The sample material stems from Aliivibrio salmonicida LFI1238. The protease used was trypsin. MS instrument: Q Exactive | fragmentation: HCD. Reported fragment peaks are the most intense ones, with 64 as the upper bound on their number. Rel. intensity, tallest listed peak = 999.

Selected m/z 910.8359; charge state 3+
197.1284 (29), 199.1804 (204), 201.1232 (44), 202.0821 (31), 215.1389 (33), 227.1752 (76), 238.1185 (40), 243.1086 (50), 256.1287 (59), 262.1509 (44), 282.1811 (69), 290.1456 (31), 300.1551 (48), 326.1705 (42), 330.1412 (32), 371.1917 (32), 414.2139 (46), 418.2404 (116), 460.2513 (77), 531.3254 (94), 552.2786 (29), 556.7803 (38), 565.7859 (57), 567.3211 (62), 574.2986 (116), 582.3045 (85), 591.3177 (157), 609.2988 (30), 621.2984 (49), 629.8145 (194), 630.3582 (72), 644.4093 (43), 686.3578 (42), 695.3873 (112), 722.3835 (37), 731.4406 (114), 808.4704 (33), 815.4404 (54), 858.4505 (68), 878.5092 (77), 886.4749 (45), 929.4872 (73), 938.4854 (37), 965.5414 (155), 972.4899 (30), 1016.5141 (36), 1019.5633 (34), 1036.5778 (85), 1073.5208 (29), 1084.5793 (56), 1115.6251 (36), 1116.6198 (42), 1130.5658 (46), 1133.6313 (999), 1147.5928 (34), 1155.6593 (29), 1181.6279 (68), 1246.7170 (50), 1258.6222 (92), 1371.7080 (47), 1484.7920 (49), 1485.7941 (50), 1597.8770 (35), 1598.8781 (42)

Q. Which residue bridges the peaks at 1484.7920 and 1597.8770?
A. With a residue mass of 113.0841, leucine or isoleucine (L/I) matches the gap of 113.0850.

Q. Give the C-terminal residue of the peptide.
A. The residue is arginine (R).

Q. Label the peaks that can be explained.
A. y11 1133.6313 | a2 199.1804 | y9 965.5414 | y4 418.2404 | y7 731.4406 | int PALYHL 695.3873 | y5 531.3254 | int PALYH 582.3045 | y10 1036.5778 | y8 878.5092 | b2 227.1752 | int IPA 282.1811 | y11^2+ 567.3211 | int PAS 256.1287 | y16-17^2+ 815.4404 | b13 iso1 1485.7941 | y12 1246.7170 | int NQ 243.1086 | b13 1484.7920 | int LYH 414.2139 | y2 262.1509 | int SI 201.1232 | y6 644.4093 | y11-18 iso1 1116.6198 | b14 iso1 1598.8781 | int PAS-18 238.1185 | y11-18 1115.6251 | b14 1597.8770 | b7 808.4704 | int SNQ 330.1412 | int SN 202.0821 | b10 1155.6593

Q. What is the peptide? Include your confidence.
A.
#1 LIPALYHLYASNQLPASFSILGVSR (confident, 99%)

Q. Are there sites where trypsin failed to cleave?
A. None.

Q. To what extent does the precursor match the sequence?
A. By calculation the m/z is 910.8374, which means an error of -1.7 ppm.

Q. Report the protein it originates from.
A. Glucose-6-phosphate 1-dehydrogenase (zwf, B6ERV7), residues 23 to 47.

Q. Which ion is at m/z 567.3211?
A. m/z 567.3211 is due to y11^2+, that is, the last 11 residues (PASFSILGVSR), charge 2+.